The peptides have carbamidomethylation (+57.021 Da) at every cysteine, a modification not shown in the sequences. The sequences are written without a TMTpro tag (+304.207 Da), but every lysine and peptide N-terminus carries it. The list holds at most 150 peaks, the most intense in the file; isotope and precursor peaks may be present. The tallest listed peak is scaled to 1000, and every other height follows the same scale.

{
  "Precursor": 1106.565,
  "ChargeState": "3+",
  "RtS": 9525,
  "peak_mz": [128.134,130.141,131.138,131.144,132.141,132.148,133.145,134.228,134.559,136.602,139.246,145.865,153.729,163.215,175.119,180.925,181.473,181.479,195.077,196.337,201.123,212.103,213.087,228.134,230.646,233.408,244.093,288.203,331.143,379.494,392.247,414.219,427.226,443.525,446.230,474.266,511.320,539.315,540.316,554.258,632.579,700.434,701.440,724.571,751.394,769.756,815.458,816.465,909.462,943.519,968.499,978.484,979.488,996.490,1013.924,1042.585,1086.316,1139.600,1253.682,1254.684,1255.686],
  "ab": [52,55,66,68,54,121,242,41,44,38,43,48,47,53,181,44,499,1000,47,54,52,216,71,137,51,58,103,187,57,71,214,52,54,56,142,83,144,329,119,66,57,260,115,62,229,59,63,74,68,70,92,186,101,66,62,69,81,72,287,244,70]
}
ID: SFPDTGSLNLDLEEQNPNVQDILGELR [confident, 99%]
Calculated mass: 3316.6748 Da
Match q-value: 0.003
Protein match: Negative elongation factor A (Nelfa, Q8BG30)
Organism: Mus musculus
Measured neutral mass: 3316.673 Da
Fragment assignments:
539.32  b2
1253.68  y11
700.43  y6
1254.68  y11 iso1
133.15  tag reporter
751.39  b4
212.10  internal NP
392.25  b1
288.20  y2
978.48  b7-H2O
175.12  y1
511.32  a2
228.13  internal LN
132.15  tag reporter
540.32  b2 iso1
701.44  y6 iso1
244.09  internal QD
979.49  b7-H2O iso1
968.50  a7
474.27  y4
1139.60  y10-NH3
213.09  internal PD
1255.69  y11 iso2
943.52  y8
1042.59  y9
909.46  b6
131.14  tag reporter
131.14  tag reporter
996.49  b7
554.26  internal PNVQD
815.46  y7
130.14  tag reporter
132.14  tag reporter
128.13  tag reporter
201.12  internal SL

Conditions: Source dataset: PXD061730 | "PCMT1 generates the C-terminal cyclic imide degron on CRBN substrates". The study covers Homo sapiens and Mus musculus. Recorded for this sample: run type: fraction series; material: hippocampus; tmt channels: wild type and Crbn knockout mice (4 each); fraction: 4. Protein cleavage by trypsin. Data were collected with HCD fragmentation on Orbitrap Eclipse.